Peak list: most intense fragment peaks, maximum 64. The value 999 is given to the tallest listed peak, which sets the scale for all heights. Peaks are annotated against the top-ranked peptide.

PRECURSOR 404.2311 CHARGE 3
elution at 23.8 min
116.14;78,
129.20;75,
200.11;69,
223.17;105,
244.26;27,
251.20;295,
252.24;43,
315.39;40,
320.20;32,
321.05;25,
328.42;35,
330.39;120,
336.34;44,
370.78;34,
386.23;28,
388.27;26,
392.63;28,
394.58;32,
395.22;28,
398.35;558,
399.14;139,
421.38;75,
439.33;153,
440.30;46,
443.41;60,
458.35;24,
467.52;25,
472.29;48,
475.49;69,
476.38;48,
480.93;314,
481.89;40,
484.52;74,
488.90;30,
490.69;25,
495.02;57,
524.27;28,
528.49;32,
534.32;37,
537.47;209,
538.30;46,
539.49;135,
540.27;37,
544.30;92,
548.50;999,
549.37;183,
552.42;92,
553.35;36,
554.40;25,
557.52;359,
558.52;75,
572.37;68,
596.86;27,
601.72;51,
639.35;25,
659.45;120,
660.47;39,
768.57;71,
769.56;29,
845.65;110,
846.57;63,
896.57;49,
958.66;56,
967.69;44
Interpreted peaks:
  116.14 y1
  244.26 y2
  443.41 y4
  572.37 y5
  659.45 y6
  330.39 y6++
  480.93 y9++
  537.47 y10++
  251.20 b2
  439.33 b4
  552.42 b5
  639.35 b6
  768.57 b7
  896.57 b8
  967.69 b9
  484.52 b9++
  548.50 b10++
  421.38 b4-H2O
  539.49 b10-H2O++
  223.17 a2
  398.35 precursor-H2O+++
  440.30 b4 M+1
  553.35 b5 M+1
  660.47 y6 M+1
  769.56 b7 M+1
Peptide candidates:
* HLSTLSEKAKP (99%)
Formula: C53H91N15O17
Calculated mass: 1209.6717 Da
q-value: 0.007
Neutral mass: 1209.671 Da
Peptide ends: one end was not made by the enzyme
Order not shown by the fragments: S3-T4

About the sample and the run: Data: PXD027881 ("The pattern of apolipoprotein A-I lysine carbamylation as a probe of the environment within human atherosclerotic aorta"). The analysed material came from Homo sapiens. Recombinant apoA-I, lipid-poor or in reconstituted HDL, was carbamylated in vitro by the myeloperoxidase system or by cyanate. Carbamylated lysine sites were mapped to compare the enzymatic and non-enzymatic pathways. The patterns were then compared with apoA-I from human atherosclerotic aorta. Proteins were digested with Glu-C. Fragmentation: CID; instrument: Orbitrap Fusion Lumos. Fragment masses are of low resolution, good to about 0.5 m/z.